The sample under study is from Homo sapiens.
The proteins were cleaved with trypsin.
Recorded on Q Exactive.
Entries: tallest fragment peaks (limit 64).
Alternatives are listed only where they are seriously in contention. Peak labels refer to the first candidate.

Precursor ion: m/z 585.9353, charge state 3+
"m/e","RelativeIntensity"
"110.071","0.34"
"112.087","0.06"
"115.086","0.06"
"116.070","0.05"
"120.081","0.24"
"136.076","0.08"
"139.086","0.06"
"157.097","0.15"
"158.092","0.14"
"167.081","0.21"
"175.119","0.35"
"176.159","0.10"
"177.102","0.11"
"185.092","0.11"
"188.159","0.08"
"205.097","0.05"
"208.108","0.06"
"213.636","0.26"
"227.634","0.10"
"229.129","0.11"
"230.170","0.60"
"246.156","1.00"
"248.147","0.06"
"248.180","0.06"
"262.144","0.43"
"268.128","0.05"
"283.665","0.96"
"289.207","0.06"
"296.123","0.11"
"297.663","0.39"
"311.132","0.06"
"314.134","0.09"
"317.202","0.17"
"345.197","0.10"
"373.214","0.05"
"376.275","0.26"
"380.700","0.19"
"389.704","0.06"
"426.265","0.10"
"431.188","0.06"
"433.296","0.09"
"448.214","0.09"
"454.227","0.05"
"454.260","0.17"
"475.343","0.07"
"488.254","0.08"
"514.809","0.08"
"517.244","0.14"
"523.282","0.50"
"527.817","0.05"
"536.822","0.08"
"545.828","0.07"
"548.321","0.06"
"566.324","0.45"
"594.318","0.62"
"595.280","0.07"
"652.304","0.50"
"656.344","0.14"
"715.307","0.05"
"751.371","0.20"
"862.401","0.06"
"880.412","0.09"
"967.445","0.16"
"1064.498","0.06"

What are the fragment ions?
[(175.119, "y1 +R"), (246.156, "y2 +A"), (448.214, "y4 +SD"), (595.280, "y5 +F"), (652.304, "y6 +G"), (751.371, "y7 +V"), (880.412, "y8 +E"), (967.445, "y9 +S"), (1064.498, "y10 +P"), (317.202, "b1 +(+229.16)-S"), (454.260, "b2 +H"), (227.634, "b2^2"), (311.132, "b3^2 +S(+79.97)"), (158.092, "y1-NH3"), (229.129, "y2-NH3"), (431.188, "y4-NH3"), (862.401, "y8-H2O"), (523.282, "b3-H3PO4"), (262.144, "b3-H3PO4^2"), (594.318, "b4-H3PO4"), (297.663, "b4-H3PO4^2"), (389.704, "b6-H3PO4^2"), (454.227, "b7-H3PO4^2"), (289.207, "a1"), (426.265, "a2"), (157.097, "internal-VG"), (167.081, "internal-PS-H2O"), (177.102, "internal-GF-CO"), (185.092, "internal-PS"), (205.097, "internal-GF"), (296.123, "internal-PSE-H2O"), (314.134, "internal-PSE"), (110.071, "imm(H)"), (112.087, "imm(R-NH3)"), (120.081, "imm(F)"), (230.170, "tag ion")]

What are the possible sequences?
- (+229.16)-SHS(+79.97)APSEVGFSDAR - 99%

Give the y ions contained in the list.
y1, y2, y4, y5, y6, y7, y8, y9 and y10.

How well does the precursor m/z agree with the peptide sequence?
Taking 585.9349 as the calculated m/z, the error equals +0.7 ppm.

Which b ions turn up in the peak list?
b1, b2 and b3.